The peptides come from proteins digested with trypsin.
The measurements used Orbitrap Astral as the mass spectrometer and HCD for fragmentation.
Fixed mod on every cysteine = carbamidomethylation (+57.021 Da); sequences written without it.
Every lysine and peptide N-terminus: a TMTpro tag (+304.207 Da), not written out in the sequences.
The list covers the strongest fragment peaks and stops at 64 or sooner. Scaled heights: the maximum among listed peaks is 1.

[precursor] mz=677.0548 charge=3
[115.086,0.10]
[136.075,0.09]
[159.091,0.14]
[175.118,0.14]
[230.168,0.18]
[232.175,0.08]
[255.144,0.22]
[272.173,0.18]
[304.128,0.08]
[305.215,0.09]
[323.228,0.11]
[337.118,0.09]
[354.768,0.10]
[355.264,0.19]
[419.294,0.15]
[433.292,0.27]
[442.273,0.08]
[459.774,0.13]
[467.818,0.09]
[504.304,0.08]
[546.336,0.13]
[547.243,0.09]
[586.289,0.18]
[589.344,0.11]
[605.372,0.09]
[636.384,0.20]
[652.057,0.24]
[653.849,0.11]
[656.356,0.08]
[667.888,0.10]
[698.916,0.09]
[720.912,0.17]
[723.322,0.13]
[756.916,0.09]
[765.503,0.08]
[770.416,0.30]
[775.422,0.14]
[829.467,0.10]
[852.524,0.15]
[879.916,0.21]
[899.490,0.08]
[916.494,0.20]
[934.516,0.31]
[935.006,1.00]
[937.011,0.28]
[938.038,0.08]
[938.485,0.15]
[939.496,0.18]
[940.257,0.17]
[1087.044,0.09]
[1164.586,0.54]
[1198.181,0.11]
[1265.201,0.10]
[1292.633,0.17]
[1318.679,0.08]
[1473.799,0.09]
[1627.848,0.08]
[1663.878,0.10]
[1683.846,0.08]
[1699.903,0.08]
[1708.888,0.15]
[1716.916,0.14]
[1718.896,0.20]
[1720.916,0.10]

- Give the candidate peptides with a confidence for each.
  KQPEYWFAVPR
Confidence: 99%
Could also be: none

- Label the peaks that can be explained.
  175.118 (y1); 272.173 (y2); 442.273 (y4); 589.344 (y5); 775.422 (y6); 938.485 (y7); 1164.586 (y9); 1292.633 (y10); 433.292 (b2(2+)); 546.336 (b4(2+)); 720.912 (b6(2+)); 255.144 (y2-NH3); 136.075 (imm. Y); 159.091 (imm. W); 305.215 (cleaved tag); 939.496 (y7 M+1)

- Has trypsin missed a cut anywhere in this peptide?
  Number missed: 1, directly after K1.

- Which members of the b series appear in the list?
  b2, b4 and b6.